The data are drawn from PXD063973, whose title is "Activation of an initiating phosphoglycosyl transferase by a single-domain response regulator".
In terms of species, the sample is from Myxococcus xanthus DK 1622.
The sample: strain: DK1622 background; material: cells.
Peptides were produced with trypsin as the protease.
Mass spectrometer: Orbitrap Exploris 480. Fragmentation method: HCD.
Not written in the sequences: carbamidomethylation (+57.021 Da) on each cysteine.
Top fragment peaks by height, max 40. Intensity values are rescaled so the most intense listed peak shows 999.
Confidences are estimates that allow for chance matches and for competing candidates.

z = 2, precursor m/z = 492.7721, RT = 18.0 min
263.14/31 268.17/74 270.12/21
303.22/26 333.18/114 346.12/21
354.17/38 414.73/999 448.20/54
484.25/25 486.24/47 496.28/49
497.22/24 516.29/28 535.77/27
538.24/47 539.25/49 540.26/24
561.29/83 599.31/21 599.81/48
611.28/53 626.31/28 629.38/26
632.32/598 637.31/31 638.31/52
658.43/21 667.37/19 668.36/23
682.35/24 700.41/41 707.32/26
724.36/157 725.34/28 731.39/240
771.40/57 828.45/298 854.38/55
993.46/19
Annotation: y3 +GEK at 333.18, y4 +D at 448.20, y5 +L at 561.29, y6 +A at 632.32, y7 +V at 731.39, y8 +P at 828.45, y8++ at 414.73, internal-PVA at 268.17, internal-PVALD at 496.28
Top candidate: GVPVALDGEK, near certain
Modified residues: none | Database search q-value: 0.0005 | Neutral mass: 983.530 Da | Order not fixed by the main ion series: G1-V2, G8-K10